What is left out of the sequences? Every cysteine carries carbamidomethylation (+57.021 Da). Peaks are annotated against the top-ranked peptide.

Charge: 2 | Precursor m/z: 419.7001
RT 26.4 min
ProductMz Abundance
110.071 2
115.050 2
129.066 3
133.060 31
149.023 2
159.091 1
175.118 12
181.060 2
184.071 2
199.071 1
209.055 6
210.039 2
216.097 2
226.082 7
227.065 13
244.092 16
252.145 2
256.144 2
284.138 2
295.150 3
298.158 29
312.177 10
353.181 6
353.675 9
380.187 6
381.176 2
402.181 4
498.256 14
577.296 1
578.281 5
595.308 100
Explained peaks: y1 (175.118) | y2 (312.177) | y3 (498.256) | y4 (595.308) | y4++ (298.158) | b2 (244.092) | y2-NH3 (295.150) | y4-H2O (577.296) | y4-NH3 (578.281) | y5-NH3++ (353.675) | b2-H2O (226.082) | b2-NH3 (227.065) | a2 (216.097) | int. PW-CO (256.144) | int. PW (284.138) | imm. H (110.071) | imm. W (159.091)
Peptide call: DQPWHR
Assignment confidence: strong
Alternative assignments: -
PTMs: none
Elemental formula: C37H51N13O10
Precursor mass error: -3.0 ppm
Matched intensity: 77%
Bonds covered: 4 of 5
Neutral mass: 837.386 Da

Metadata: The sample analysed here came from Homo sapiens. The digesting enzyme was trypsin. Fragmentation | HCD.